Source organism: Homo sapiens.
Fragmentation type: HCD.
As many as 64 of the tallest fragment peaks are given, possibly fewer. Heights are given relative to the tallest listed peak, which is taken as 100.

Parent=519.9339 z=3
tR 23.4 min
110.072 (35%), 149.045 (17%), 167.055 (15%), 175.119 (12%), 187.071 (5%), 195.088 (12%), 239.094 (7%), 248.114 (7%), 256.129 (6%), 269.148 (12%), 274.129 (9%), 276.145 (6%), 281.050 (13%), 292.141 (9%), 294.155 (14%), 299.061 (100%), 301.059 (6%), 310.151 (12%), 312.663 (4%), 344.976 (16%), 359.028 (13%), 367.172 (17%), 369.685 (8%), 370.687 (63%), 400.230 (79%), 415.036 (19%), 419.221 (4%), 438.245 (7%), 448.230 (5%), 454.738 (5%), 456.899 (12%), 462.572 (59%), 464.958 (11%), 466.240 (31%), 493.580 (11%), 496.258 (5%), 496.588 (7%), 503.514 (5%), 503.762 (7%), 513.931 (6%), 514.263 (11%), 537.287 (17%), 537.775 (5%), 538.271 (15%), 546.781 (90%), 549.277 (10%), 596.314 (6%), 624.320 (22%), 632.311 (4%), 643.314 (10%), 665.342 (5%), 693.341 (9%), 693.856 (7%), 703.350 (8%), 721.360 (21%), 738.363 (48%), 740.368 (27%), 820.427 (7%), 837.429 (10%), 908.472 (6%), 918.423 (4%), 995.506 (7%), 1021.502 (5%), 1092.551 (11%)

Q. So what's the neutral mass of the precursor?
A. 1556.780 Da, where the mass equals 3 times (m/z − 1.00728).

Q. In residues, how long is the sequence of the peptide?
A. Length: 15 residues.

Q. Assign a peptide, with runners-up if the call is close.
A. ATHGVPSAVNSHPQR
P(correct): 0.99

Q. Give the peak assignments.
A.
175.119: y1
400.230: y3
537.287: y4
269.148: y4(2+)
624.320: y5
312.663: y5(2+)
738.363: y6
369.685: y6(2+)
837.429: y7
419.221: y7(2+)
908.472: y8
454.738: y8(2+)
995.506: y9
1092.551: y10
546.781: y10(2+)
596.314: y11(2+)
462.572: y13(3+)
496.258: y14(3+)
310.151: b3
367.172: b4
466.240: b5
721.360: b8
820.427: b9
1021.502: b11
537.775: y10-H2O(2+)
538.271: y10-NH3(2+)
292.141: b3-H2O
448.230: b5-H2O
632.311: b7-H2O
703.350: b8-H2O
438.245: a5
513.931: prec-H2O(3+)
514.263: prec-NH3(3+)
195.088: HG internal
256.129: PSA internal
294.155: HGV internal
110.072: immonium H
496.588: y14(3+) isotope